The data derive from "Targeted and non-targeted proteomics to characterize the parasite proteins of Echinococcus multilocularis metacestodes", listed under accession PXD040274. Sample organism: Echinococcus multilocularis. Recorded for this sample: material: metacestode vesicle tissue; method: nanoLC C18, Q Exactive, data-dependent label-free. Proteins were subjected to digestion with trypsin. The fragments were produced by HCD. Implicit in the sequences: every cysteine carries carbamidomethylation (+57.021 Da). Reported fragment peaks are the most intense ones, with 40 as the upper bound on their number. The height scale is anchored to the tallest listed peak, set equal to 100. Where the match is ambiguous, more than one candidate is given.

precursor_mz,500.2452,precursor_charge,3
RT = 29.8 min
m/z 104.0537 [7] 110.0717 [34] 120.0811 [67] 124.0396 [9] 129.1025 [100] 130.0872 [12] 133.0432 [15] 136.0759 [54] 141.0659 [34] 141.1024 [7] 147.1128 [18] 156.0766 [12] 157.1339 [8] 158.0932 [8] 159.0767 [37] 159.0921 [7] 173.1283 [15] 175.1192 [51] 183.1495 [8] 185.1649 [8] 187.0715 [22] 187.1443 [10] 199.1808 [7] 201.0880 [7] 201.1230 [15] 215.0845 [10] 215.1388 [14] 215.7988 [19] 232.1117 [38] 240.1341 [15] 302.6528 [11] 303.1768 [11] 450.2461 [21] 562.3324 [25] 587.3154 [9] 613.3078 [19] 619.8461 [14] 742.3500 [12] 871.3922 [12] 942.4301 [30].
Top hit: GELEKAEEYFQR
Chance of being right: 99%
Formula: C66H99N17O23
Precursor mass error: +2.5 ppm
Explained intensity: 42%
Bond coverage: 8 of 11
Protein: Mitochondrial import receptor subunit tom70 (EmuJ_001104500, A0A068YET1)
Residues: 547-558
Precursor neutral mass: 1497.714 Da
Order taken from the database: G1-E2, L3-K5
Ion assignments: 175.12 is y1, 303.18 is y2, 450.25 is y3, 613.31 is y4, 742.35 is y5, 871.39 is y6, 942.43 is y7, 187.07 is b2, 158.09 is y1-NH3, 159.08 is a2, 201.09 is int(AE), 120.08 is imm F, 136.08 is imm Y